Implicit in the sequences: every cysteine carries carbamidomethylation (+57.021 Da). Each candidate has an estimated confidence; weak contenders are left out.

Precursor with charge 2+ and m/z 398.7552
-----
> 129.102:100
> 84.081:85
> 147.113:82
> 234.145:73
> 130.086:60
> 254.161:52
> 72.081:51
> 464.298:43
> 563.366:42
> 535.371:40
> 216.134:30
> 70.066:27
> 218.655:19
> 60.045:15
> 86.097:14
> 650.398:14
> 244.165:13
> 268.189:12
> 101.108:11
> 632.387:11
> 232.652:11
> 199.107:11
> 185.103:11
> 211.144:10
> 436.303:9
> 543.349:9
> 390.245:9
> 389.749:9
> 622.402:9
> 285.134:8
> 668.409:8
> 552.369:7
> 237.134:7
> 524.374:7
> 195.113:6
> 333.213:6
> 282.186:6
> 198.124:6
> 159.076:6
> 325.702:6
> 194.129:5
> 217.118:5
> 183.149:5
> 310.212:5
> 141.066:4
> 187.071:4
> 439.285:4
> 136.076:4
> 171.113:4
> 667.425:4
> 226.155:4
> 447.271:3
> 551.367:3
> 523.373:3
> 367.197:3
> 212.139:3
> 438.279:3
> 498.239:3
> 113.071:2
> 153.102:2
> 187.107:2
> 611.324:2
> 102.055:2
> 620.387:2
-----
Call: PRPLVSK, probability 0.85
PTMs: none | Theoretical neutral mass: 795.4967 Da | Error: -1.0 ppm | Intensity explained: 83% | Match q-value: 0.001 | From protein: TonB-dependent receptor, plug (PBR_0363, D8DY14) | Location: 1019-1025 | Residues the ladder does not order: P1-R2, P3-L4
Ions assigned: 60.045 -> imm(S); 70.066 -> imm(P); 72.081 -> imm(V); 84.081 -> imm(K-NH3); 86.097 -> imm(L/I); 101.108 -> imm(K); 129.102 -> y(1)-H2O; 130.086 -> y(1)-NH3; 147.113 -> y(1); 183.149 -> int. PL-CO; 187.107 -> int. VS; 211.144 -> int. PL; 216.134 -> y(2)-H2O; 217.118 -> y(2)-NH3; 232.652 -> b(4)²⁺; 234.145 -> y(2); 237.134 -> b(2)-NH3; 254.161 -> b(2); 282.186 -> b(5)²⁺; 310.212 -> int. PLV; 325.702 -> b(6)²⁺; 333.213 -> y(3); 389.749 -> prec-H2O²⁺; 390.245 -> prec-NH3²⁺; 436.303 -> a(4); 447.271 -> b(4)-NH3; 464.298 -> b(4); 535.371 -> a(5); 543.349 -> y(5); 563.366 -> b(5); 622.402 -> a(6); 632.387 -> b(6)-H2O; 650.398 -> b(6)

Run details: The sample was obtained from Segatella baroniae B14. Protease: trypsin. Note that the data were acquired on Q Exactive HF with HCD fragmentation.